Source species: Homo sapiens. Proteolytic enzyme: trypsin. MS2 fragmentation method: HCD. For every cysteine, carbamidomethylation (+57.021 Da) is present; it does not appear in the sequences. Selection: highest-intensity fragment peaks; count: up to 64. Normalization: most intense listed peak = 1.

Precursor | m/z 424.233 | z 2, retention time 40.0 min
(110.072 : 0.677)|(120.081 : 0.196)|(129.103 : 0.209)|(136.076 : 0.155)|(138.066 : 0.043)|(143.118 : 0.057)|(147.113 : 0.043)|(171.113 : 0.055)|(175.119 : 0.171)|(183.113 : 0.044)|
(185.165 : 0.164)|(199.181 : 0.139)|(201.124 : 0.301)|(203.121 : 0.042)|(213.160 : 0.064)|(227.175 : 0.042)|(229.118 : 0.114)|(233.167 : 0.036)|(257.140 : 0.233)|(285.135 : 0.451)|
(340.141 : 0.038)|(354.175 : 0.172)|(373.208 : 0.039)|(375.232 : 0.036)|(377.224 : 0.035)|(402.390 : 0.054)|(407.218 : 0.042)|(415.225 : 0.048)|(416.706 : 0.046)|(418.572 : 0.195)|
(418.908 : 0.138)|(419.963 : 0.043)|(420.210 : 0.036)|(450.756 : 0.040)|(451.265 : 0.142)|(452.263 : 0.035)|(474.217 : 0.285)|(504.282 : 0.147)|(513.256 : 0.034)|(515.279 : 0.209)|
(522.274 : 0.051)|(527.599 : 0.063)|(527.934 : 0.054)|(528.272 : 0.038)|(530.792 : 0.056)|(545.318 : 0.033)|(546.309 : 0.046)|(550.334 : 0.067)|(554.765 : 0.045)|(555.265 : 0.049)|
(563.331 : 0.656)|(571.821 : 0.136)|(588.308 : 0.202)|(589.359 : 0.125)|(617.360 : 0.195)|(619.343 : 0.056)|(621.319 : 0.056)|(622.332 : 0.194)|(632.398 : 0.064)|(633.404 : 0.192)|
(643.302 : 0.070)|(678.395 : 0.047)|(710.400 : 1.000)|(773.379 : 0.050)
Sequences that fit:
- HFQFLR, 50%
- something else, 50%
Peak assignments:
mz,ion
175.12,y1
563.33,y4
710.40,y5
285.14,b2
545.32,y4-H2O
546.31,y4-NH3
257.14,a2
415.23,prec-H2O(2+)
110.07,imm. H
120.08,imm. F